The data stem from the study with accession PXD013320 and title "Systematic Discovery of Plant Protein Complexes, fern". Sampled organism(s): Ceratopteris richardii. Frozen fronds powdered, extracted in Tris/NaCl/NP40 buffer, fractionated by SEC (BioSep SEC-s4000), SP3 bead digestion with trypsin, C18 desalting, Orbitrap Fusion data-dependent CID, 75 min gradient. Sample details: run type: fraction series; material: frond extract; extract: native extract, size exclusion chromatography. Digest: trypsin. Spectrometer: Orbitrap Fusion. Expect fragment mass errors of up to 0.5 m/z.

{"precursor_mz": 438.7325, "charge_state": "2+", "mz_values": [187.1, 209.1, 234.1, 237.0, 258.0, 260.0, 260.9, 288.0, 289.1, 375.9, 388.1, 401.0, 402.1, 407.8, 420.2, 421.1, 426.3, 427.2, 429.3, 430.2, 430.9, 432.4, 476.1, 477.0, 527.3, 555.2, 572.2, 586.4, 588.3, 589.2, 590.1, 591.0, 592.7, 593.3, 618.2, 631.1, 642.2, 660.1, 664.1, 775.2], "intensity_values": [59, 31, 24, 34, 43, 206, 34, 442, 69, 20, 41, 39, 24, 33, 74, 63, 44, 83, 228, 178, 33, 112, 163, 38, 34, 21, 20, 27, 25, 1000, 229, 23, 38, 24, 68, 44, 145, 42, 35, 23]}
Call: TWINQSK
Est. probability: 90%
Elemental formula: C39H61N11O12; Precursor mass error: +0.4 ppm; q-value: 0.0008; Protein: Lipoxygenase (KP509_07G087700, A0A8T2UK21); Order taken from the database: N4-Q5, S6-K7
Labelled peaks:
m/z 589.2: y5
m/z 288.0: b2
m/z 590.1: y5 M+1
m/z 429.3: precursor-18^2
m/z 260.0: a2
m/z 476.1: y4
m/z 401.0: b3
m/z 477.0: y4 M+1
m/z 234.1: y2
m/z 775.2: y6
m/z 572.2: y5-17